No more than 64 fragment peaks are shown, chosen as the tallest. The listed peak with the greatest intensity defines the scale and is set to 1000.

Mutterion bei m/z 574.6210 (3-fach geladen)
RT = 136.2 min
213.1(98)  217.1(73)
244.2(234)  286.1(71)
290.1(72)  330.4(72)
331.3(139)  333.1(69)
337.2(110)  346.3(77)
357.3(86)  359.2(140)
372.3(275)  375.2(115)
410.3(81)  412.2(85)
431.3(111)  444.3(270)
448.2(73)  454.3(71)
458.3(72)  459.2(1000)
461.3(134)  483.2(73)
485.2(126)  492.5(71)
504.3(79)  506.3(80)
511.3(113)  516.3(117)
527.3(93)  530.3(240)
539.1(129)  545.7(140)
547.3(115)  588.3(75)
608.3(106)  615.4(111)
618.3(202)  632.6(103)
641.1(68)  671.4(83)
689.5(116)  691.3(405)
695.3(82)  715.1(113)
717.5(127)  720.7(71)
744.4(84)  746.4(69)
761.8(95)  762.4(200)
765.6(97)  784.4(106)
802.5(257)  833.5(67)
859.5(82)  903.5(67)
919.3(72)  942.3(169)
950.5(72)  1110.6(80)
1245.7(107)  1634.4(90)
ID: SSDSAVAALSAAMTSPQK (0.99)
Monoisotopic mass: 1720.8302 Da
Explained intensity: 45%
Bond coverage: 11 of 17
Precursor neutral mass: 1720.841 Da
Interpreted peaks: b3 at 290.1, y6(2+) at 346.3, b4-H2O at 359.2, y3 at 372.3, b5 at 448.2, y4 at 459.2, b12(2+) at 516.3, b6 at 547.3, y12(2+) at 588.3, b7 at 618.3, b14(2+) at 632.6, b8-H2O at 671.4, b8 at 689.5, y6 at 691.3, y7-H2O at 744.4, y7 at 762.4, y16-H2O(2+) at 765.6, b9-H2O at 784.4, b9 at 802.5, y8 at 833.5, y9-NH3 at 903.5

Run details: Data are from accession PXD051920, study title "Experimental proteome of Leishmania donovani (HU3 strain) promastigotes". The biological source of the sample is Leishmania donovani. Mid-log promastigotes lysed in SDS/urea buffer; S-Trap trypsin digestion or short-run SDS-PAGE in-gel digestion with trypsin or chymotrypsin; C18 desalting; nanoLC (180 min gradient, C18) on LTQ-Orbitrap Velos Pro, top-20 DDA with dynamic exclusion. Recorded for this sample: strain: HU3; material: promastigote cells; time: mid-logarithmic growth phase; medium: RPMI with 10% fetal bovine serum and hemin. Proteolytic enzyme: trypsin. The peptides were measured on LTQ Orbitrap Velos. Fragments were measured at unit resolution, so match them within 0.5 m/z.